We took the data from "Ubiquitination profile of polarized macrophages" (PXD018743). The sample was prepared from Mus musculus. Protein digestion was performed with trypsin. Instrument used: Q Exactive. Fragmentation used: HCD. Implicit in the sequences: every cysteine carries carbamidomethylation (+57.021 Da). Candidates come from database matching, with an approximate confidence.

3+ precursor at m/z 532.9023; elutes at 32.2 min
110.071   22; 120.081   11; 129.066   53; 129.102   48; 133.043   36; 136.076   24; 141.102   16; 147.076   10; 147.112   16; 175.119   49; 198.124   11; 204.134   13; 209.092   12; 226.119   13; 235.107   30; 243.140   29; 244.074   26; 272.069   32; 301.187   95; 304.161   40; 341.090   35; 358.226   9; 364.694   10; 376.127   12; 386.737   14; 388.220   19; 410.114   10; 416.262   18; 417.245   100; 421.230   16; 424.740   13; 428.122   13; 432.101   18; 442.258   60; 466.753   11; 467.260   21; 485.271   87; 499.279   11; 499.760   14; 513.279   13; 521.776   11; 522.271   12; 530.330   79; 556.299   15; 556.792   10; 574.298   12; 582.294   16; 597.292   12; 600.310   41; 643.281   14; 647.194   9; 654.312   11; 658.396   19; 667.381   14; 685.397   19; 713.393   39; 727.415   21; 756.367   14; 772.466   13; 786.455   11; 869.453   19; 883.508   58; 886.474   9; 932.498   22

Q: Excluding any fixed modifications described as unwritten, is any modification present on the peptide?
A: Yes: a diglycine remnant of ubiquitin on K7.

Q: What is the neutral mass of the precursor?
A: The calculation (m/z − 1.00728) × 3 returns 1595.685 Da.

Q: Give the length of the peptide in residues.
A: 11 amino acid residues.

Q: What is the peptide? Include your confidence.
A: ECCSQCK[GG]ILER, very high, 99%

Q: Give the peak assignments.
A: 133.043 (imm. C(cam)), 175.119 (y1), 272.069 (b2-H2O), 304.161 (y2), 376.127 (CSQ internal), 386.737 (y5(2+)), 417.245 (y3), 432.101 (b3-H2O), 466.753 (y6(2+)), 521.776 (y7-H2O(2+)), 522.271 (y7-NH3(2+)), 530.330 (y4), 574.298 (y8(2+)), 647.194 (b5-H2O), 654.312 (y9(2+)), 772.466 (y5), 932.498 (y6)

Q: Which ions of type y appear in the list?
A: y1, y2, y3, y4, y5, y6, y8 and y9.